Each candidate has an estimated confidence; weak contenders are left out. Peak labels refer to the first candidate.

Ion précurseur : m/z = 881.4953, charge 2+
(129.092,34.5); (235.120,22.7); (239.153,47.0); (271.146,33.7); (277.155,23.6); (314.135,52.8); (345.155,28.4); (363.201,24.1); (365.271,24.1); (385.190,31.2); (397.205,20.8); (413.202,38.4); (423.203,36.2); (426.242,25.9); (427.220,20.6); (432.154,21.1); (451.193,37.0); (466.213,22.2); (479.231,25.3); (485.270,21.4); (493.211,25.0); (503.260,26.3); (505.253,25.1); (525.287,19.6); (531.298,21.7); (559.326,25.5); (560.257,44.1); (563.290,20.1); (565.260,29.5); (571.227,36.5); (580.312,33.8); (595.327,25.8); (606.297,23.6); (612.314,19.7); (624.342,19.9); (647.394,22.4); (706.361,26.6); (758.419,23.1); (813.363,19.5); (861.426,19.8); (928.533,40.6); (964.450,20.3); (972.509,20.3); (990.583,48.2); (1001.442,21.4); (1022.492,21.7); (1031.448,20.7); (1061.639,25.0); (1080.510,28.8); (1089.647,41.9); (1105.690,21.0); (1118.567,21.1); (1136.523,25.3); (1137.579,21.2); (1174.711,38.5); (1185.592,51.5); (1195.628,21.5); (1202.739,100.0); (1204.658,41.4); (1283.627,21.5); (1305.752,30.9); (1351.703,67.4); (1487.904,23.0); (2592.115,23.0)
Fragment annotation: 560.257 y5+ | 928.533 y8+ | 1204.658 y10+ | 1351.703 y11+ | 990.583 b8+ | 1202.739 b10+ | 758.419 b13++
Sequence: LPSIFYLRIVPSEVE
Estimated confidence: 0.90
Modified residues: none; Calculated mass: 1760.9713 Da; Mass error: +2.7 ppm; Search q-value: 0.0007; Order taken from the database: L1-I4, Y6-L7, I9-V10, P11-E13, V14-E15

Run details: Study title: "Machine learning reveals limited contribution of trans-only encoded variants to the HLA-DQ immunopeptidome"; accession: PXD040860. Species of origin: Homo sapiens. Recorded for this sample: run type: fraction series; strain: IHW09013; material: HLA-homozygous B lymphoblastoid cells; medium: RPMI with 15% fetal bovine serum and sodium pyruvate; extract: HLA-DQ-bound peptides (SPVL3 antibody affinity eluate); fraction: RP-HPLC fraction 27. Prep note: protease digestion skipped. MS used: TripleTOF 5600.